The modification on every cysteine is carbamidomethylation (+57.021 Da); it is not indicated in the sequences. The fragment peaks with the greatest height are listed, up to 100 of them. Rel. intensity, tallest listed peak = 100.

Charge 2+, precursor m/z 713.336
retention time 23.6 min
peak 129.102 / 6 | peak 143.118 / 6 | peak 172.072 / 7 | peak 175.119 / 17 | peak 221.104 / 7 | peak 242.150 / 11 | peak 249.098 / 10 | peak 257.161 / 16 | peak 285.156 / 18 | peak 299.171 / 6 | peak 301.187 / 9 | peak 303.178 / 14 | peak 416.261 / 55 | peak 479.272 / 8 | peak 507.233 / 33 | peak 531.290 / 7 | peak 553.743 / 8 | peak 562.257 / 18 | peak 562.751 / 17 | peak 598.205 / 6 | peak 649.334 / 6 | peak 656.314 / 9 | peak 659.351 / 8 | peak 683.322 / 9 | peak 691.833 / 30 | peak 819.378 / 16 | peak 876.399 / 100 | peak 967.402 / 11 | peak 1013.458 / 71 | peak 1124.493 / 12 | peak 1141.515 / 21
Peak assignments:
175.119	y1
303.178	y3
416.261	y4
531.290	y5
659.351	y6
819.378	y7
876.399	y8
1013.458	y9
507.233	y9^2+
1141.515	y10
656.314	y12^2+
172.072	b2
285.156	b3
562.257	b10^2+
1124.493	y10-NH3
562.751	y10-NH3^2+
553.743	b10-NH3^2+
257.161	a3
242.150	internal IQ
299.171	internal GIQ
Putative peptide: [Carbamyl]-AGIQHGCQDIGAR 0.99
Elemental formula: C56H92N22O20S
Calculated mass: 1424.6579 Da
Share of listed intensity explained: 81%
Protein match: Inosine-5'-monophosphate dehydrogenase 1 (IMPDH1, P20839)
Location: 462-474

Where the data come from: Organism: Homo sapiens. Sample conditions: clinical group: histologically normal; time: adult; material: CD4+ T cells; extract: basic reversed-phase peptide fractionation; method: basic reversed-phase fractionation, LTQ Orbitrap Elite; fraction: 12. Fragmentation mode: HCD.